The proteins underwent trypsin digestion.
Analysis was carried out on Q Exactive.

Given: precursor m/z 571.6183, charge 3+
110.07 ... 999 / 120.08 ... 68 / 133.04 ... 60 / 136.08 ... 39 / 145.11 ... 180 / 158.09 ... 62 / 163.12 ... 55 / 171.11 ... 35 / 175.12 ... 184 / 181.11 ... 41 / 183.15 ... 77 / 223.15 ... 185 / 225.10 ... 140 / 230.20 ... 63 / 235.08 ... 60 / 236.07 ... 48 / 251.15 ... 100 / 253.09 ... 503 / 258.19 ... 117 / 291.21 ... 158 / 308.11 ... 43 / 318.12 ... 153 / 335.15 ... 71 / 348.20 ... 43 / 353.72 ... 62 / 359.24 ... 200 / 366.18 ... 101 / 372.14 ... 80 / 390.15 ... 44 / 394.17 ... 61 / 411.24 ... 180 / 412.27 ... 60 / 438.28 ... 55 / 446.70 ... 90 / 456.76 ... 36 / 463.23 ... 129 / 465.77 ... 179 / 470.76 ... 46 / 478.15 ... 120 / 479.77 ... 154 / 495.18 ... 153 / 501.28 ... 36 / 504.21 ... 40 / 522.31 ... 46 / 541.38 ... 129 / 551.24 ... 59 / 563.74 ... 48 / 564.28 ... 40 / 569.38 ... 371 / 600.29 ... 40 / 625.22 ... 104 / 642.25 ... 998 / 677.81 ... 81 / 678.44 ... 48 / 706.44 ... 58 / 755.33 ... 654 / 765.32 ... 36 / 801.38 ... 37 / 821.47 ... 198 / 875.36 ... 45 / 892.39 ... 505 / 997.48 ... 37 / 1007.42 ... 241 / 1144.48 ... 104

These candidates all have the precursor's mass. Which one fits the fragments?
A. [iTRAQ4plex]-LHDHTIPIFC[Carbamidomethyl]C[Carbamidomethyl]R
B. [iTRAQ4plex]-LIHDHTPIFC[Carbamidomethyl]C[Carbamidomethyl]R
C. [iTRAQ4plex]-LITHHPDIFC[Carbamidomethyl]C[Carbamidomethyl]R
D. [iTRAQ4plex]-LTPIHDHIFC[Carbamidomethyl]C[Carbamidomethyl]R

Answer: D ([iTRAQ4plex]-LTPIHDHIFC[Carbamidomethyl]C[Carbamidomethyl]R).

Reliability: very high, 99%
Matched peaks: immonium H 110.07; y4 642.25; y5 755.33; y6 892.39; int HD 253.09; b4 569.38; y7 1007.42; b2 359.24; b6 821.47; int IH-CO 223.15; y1 175.12; b6(2+) 411.24; cleaved tag 145.11; b7(2+) 479.77; y2-NH3 318.12; y3 495.18; int HD-CO 225.10; int PIHD 463.23; a4 541.38; y3-NH3 478.15; b1 258.19; y8 1144.48; y4-NH3 625.22; int IHD 366.18; int IH 251.15; y6(2+) 446.70; y10(2+) 677.81; y2 335.15; immonium F 120.08; a1 230.20; y1-NH3 158.09; b5(2+) 353.72; immonium C(cam) 133.04; b5 706.44; b3-H2O 438.28; y8-H2O(2+) 563.74; a5 678.44; b7-H2O(2+) 470.76; y6-NH3 875.36; int HDH 390.15; int FC[Carbamidomethyl] 308.11; int PIH 348.20; y7(2+) 504.21; int PIHDH 600.29